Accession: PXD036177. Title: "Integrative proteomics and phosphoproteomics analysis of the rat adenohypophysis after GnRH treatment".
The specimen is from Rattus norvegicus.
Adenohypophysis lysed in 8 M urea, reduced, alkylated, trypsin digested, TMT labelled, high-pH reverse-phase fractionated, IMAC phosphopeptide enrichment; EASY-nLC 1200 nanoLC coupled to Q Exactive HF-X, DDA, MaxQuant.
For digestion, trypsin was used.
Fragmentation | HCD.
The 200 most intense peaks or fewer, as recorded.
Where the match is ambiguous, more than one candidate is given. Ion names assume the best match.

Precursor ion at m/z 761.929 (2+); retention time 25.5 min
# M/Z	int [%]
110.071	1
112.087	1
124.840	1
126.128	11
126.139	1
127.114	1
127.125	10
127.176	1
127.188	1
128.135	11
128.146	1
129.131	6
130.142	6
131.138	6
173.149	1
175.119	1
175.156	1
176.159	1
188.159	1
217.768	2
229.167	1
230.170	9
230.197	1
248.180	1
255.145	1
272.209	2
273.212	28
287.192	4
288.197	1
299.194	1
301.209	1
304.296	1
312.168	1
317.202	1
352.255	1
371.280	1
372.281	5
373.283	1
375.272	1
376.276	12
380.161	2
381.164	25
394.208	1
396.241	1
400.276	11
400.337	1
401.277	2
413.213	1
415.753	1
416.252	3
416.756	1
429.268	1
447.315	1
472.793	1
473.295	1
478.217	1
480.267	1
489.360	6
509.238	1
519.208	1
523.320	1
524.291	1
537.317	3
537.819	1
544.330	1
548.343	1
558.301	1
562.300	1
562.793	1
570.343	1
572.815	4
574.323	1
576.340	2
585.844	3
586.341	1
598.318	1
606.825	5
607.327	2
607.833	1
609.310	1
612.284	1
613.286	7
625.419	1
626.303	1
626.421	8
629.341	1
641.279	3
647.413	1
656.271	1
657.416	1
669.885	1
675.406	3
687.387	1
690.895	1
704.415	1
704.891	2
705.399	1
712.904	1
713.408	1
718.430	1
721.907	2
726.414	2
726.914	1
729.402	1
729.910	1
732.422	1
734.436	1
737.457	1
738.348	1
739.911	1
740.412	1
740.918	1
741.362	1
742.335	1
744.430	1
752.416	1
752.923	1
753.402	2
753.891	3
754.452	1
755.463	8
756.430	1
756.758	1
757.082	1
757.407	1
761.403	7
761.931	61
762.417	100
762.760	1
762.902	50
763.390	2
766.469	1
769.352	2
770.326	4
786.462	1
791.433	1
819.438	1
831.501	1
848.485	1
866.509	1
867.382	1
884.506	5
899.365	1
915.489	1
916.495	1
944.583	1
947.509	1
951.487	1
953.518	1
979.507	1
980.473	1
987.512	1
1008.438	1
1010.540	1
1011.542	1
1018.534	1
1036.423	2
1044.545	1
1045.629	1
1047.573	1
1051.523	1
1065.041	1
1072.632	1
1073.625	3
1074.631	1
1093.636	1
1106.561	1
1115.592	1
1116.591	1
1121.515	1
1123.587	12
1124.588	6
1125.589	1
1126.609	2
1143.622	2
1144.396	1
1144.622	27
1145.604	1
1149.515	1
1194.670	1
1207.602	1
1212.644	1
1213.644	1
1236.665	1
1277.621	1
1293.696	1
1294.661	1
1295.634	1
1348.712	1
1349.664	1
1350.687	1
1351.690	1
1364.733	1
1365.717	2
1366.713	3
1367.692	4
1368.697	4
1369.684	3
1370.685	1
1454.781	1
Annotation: y1 +R at 175.12, y6 at 558.30, y7 +A at 629.34, y11 at 953.52, y12 +G at 1010.54, y13 +P(+15.99) at 1123.59, y13^2+ at 562.30, y14 +I at 1236.67, b1 +(+229.16)-G at 287.19, b2 +I at 400.28, b4 +P(+15.99)G at 570.34, b6 +PV at 766.47, b12 at 1194.67, y2-NH3 at 255.15, y3-NH3 at 312.17, y4-NH3 at 413.21, y13-NH3 at 1106.56, a2 at 372.28, parent-H2O^2+ at 752.92, parent^2+ at 761.93, imm R-NH3 at 112.09, intact tag at 230.17, reporter ion at 126.13, reporter ion at 127.13, reporter ion at 128.14, reporter ion at 129.13, reporter ion at 130.14, reporter ion at 131.14, b1 isotope at 288.20, a2 isotope at 373.28, b2 isotope at 401.28, y12 isotope at 1011.54, y13 isotope at 1124.59, y13 2nd isotope at 1125.59
Candidate peptides:
1) (+229.16)-GIP(+15.99)GPVGAAGATGPR, probability 40%
2) something unlisted, probability 60%
Precursor neutral mass: 1521.843 Da